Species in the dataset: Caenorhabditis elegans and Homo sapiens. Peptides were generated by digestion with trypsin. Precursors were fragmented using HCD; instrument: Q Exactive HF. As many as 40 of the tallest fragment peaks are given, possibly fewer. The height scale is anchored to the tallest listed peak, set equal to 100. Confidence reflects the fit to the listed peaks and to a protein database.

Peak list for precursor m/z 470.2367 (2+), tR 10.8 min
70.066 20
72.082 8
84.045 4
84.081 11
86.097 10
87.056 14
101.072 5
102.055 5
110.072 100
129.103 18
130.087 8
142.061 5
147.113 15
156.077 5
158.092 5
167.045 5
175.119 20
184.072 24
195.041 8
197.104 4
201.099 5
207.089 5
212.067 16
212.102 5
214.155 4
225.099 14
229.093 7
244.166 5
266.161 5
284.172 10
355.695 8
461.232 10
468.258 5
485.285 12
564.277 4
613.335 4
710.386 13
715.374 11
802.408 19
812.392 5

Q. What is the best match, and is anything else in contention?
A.
#1 HSTEPNVR, high, 99%

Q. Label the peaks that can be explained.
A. P immonium at 70.07 | V immonium at 72.08 | E-H2O immonium at 84.05 | N immonium at 87.06 | E immonium at 102.06 | H immonium at 110.07 | y1-NH3 at 158.09 | y1 at 175.12 | a2 at 197.10 | b2-H2O at 207.09 | int. PN at 212.10 | b2 at 225.10 | parent-H2O²⁺ at 461.23 | y4-NH3 at 468.26 | y4 at 485.29 | y6 at 715.37 | y7 at 802.41

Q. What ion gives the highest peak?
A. m/z 110.072 is due to H immonium, that is, the immonium ion of histidine.

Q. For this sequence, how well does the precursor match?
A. Error in ppm: +2.0 (calculated m/z 470.2358).

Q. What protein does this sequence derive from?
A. Tubulin--tyrosine ligase-like protein 12 (ttll-12, Q09512, Caenorhabditis elegans), residues 216 to 223.